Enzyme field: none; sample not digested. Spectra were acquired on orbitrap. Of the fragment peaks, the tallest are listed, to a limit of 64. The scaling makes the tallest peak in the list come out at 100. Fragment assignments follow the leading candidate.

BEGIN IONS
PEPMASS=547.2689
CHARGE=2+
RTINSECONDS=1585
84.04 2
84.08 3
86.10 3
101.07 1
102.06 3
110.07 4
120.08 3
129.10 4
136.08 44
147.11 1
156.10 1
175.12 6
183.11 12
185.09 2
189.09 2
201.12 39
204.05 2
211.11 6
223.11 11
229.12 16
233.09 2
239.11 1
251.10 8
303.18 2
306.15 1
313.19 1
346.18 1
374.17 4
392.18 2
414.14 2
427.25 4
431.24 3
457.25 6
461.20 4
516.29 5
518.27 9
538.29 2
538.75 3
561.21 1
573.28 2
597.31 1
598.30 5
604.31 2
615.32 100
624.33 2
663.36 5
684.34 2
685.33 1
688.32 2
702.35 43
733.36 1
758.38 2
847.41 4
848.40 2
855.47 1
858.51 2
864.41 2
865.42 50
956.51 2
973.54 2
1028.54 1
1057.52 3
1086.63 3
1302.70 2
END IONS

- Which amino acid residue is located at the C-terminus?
  Arginine, R.

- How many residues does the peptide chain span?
  The peptide has 9 residues.

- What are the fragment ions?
  - imm(E-H2O), 84.04
- imm(Q), 101.07
- a1, 102.06
- imm(Y), 136.08
- y1, 175.12
- internal SP, 185.09
- a2, 201.12
- b2-H2O, 211.11
- internal YS-CO, 223.11
- b2, 229.12
- internal YS-H2O, 233.09
- internal YS, 251.10
- y2, 303.18
- b3-H2O, 374.17
- b3, 392.18
- y3, 431.24
- b4-H2O, 461.20
- y4, 518.27
- parent-NH3++, 538.75
- y5-H2O, 597.31
- y5-NH3, 598.30
- y5, 615.32
- y6-H2O, 684.34
- y6-NH3, 685.33
- y6, 702.35
- y7-H2O, 847.41
- y7-NH3, 848.40
- y7, 865.42

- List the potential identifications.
  EVYSPSQQR
Match probability: 99%

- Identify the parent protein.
  Peptide-N(4)-(N-acetyl-beta-glucosaminyl)asparagine amidase (NGLY1, Q96IV0), residues 340 to 348.

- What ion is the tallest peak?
  Assignment for m/z 615.32: y5, i.e. the last 5 residues (PSQQR), charge 1+.